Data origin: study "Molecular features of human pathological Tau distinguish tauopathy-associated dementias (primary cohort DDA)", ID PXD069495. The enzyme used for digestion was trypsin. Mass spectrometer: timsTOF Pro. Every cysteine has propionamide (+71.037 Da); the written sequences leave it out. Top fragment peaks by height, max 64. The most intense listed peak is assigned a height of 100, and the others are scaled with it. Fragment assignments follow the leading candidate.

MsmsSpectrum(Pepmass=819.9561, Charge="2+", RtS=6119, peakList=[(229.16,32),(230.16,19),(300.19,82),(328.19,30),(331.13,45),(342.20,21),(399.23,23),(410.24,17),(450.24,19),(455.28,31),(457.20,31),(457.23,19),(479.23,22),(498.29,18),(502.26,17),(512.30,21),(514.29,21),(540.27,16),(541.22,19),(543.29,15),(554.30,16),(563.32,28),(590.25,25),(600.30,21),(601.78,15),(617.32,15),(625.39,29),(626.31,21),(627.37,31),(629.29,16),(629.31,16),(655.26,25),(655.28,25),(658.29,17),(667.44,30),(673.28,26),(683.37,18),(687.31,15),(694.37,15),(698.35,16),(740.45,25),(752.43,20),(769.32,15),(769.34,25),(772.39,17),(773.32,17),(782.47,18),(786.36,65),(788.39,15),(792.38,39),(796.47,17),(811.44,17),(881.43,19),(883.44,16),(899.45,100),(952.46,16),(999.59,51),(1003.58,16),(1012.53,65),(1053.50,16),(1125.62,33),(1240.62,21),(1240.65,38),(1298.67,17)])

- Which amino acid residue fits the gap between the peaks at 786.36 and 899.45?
  Difference 113.09, in line with leucine or isoleucine (L/I) (residue mass 113.08).

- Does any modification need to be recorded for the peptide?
  No.

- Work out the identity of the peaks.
  229.16 → y2 +PL
300.19 → y3 +A
514.29 → y5 +DV
627.37 → y6 +L
740.45 → y7 +L
331.13 → b3 +SEN
673.28 → b6 +VQD
786.36 → b7 +L
899.45 → b8 +L
1012.53 → b9 +L
1125.62 → b10 +L
1240.65 → b11 +D
541.22 → b5-17
655.26 → b6-18
769.34 → b7-17
881.43 → b8-18
811.44 → precursor-17^2
342.20 → internal-DLL
455.28 → internal-DLLL
457.20 → internal-NVQD

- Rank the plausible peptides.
  * SENVQDLLLLDVAPL | 99%

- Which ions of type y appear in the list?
  y2, y3, y5, y6 and y7.

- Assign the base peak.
  The signal at m/z 899.45 is annotated b8: the first 8 residues (SENVQDLL), charge 1+.

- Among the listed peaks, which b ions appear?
  b3, b6, b7, b8, b9, b10 and b11.